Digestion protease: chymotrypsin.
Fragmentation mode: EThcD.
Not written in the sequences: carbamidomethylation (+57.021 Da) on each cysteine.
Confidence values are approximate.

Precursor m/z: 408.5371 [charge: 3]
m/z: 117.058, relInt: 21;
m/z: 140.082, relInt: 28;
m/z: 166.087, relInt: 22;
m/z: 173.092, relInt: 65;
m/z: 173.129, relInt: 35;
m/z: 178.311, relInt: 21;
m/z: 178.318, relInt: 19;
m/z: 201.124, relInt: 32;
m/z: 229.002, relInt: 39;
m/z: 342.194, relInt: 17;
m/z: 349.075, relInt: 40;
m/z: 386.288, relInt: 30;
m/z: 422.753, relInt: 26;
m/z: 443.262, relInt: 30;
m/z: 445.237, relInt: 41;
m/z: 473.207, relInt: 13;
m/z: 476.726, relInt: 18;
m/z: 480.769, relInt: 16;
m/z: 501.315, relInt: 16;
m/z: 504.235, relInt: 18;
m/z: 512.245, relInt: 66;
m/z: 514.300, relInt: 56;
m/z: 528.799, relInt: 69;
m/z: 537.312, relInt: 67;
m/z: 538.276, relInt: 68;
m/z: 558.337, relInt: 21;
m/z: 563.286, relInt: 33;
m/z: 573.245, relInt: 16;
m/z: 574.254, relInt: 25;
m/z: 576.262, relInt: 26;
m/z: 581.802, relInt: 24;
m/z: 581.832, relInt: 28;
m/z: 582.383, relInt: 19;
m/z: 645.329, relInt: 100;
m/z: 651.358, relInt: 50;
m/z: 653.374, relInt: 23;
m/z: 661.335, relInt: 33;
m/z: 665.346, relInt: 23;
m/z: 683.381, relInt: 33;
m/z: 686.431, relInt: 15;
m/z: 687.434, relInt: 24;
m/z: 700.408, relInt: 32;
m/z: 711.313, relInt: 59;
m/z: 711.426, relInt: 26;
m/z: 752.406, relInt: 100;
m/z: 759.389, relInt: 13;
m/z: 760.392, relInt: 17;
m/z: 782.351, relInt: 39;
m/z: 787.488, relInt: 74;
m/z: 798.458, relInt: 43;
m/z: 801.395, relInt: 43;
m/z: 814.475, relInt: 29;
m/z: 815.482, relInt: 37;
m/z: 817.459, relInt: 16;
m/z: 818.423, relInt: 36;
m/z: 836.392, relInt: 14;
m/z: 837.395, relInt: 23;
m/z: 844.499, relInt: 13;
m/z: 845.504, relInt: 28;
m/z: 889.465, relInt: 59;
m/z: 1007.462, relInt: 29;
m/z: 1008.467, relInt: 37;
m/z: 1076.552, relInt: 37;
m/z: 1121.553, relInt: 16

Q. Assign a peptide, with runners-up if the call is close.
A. SLAPGAHTHWF (confident)

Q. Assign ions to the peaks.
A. 166.087 -> y1 | 476.726 -> y8^2 | 512.245 -> y9^2 | 473.207 -> z3 | 574.254 -> z4 | 711.313 -> z5 | 782.351 -> z6 | 1007.462 -> z9 | 504.235 -> z9^2 | 201.124 -> b2 | 443.262 -> c5 | 514.300 -> c6 | 651.358 -> c7 | 752.406 -> c8 | 889.465 -> c9 | 445.237 -> c9^2 | 538.276 -> c10^2 | 1008.467 -> z9+H | 1121.553 -> z10+H | 173.129 -> a2